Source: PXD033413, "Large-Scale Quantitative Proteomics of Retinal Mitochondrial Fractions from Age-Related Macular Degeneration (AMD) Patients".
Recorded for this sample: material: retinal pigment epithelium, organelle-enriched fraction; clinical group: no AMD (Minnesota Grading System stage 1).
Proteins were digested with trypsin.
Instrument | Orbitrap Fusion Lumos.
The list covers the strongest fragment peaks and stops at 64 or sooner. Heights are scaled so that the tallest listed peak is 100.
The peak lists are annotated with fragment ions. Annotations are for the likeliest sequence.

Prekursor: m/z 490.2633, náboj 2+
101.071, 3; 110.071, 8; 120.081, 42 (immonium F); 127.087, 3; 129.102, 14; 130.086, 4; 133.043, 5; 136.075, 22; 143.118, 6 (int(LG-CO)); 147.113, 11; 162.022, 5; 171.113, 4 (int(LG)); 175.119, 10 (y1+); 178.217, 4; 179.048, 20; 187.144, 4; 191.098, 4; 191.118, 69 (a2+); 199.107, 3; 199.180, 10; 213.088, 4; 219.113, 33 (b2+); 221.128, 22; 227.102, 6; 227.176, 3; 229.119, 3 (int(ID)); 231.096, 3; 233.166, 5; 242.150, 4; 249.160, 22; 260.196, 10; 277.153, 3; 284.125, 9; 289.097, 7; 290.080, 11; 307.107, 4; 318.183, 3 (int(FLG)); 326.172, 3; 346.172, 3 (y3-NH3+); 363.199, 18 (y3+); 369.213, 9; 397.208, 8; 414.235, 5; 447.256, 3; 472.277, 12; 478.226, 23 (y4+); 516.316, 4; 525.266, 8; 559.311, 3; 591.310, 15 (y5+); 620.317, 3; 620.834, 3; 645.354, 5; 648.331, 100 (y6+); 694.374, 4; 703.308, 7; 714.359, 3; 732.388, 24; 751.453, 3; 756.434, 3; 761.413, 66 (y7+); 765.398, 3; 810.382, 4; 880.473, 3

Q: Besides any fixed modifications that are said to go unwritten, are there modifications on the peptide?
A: No, there is none to report.

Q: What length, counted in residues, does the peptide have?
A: It has 9 residues.

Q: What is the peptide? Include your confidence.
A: AFLGIDSTR
Posterior probability: 99%

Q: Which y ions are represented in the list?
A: y1, y3, y4, y5, y6 and y7.

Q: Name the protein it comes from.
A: Retinal-specific phospholipid-transporting ATPase ABCA4 (ABCA4, P78363), residues 347 to 355.

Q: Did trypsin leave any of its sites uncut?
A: Zero.